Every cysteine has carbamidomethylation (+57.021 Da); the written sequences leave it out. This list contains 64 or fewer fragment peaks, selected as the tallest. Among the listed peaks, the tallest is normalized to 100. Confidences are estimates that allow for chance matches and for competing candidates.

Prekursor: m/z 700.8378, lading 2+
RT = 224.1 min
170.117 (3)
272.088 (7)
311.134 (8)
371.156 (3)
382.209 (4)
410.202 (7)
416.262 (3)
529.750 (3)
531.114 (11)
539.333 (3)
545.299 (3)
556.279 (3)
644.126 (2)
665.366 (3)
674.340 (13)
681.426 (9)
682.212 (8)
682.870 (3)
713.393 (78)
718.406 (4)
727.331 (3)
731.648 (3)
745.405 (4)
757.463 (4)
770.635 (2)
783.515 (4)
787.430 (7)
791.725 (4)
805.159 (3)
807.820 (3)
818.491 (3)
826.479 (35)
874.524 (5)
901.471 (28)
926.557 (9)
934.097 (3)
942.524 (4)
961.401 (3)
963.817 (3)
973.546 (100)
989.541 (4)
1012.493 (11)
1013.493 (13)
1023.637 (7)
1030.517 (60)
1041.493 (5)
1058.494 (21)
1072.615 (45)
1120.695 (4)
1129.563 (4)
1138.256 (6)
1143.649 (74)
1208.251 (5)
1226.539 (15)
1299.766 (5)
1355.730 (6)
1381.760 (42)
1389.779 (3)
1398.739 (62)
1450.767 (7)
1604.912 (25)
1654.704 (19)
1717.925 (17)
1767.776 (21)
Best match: (ac)-GDGVENLEEQIR, 99%
Mods: acetylation on the N-terminus | Explained intensity: 19% | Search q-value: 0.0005 | Observed mass: 1399.661 Da
Fragment ions: 272.09 = b3; 371.16 = b4; 416.26 = y3; 545.30 = y4; 674.34 = y5; 727.33 = b7; 787.43 = y6; 901.47 = y7; 1012.49 = y8-H2O; 1013.49 = y8-NH3; 1030.52 = y8; 1226.54 = b11

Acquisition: Source species: Physcomitrium patens. The peptides come from proteins digested with trypsin. The experiment used LTQ Orbitrap Velos as its mass spectrometer.